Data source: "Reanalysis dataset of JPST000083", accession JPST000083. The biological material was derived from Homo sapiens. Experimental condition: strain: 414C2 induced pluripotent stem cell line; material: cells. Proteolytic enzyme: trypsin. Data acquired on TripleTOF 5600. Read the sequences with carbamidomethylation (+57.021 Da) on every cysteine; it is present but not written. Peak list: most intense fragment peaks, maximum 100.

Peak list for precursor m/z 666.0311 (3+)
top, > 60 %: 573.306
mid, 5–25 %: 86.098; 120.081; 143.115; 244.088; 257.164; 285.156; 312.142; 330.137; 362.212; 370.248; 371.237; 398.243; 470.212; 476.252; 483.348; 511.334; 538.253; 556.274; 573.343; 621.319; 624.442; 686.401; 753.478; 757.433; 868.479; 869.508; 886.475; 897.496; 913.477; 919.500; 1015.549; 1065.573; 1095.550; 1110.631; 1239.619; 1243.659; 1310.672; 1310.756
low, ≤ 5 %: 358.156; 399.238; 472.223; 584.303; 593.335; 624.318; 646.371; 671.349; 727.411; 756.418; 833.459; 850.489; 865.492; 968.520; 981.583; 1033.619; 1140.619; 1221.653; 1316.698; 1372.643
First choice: GLGGILLEDIEEALPNSQK (prob. 0.99)
PTMs: none | Chemical formula: C87H146N22O31 | Calculated mass: 1995.0524 Da | Precursor mass error: +9.5 ppm | Backbone bonds with an ion: 13 of 18 | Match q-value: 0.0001 | Protein match: Transcription initiation factor IIE subunit beta (GTF2E2, P29084) | Location: 162-180 | Organism: Homo sapiens | Measured neutral mass: 1995.071 Da | Residues whose order the peaks leave open: G1-L2, E8-D9, S17-K19
Identified fragments: 86.10 (immonium L/I) | 257.16 (y2-H2O) | 285.16 (b4) | 362.21 (y3) | 370.25 (a5) | 398.24 (b5) | 476.25 (y4) | 511.33 (b6) | 556.27 (y5-NH3) | 573.31 (y5) | 757.43 (y7) | 868.48 (b9) | 886.48 (y8) | 913.48 (y17²⁺) | 981.58 (b10) | 1110.63 (b11) | 1221.65 (b12-H2O) | 1310.67 (b13) | 1372.64 (y12)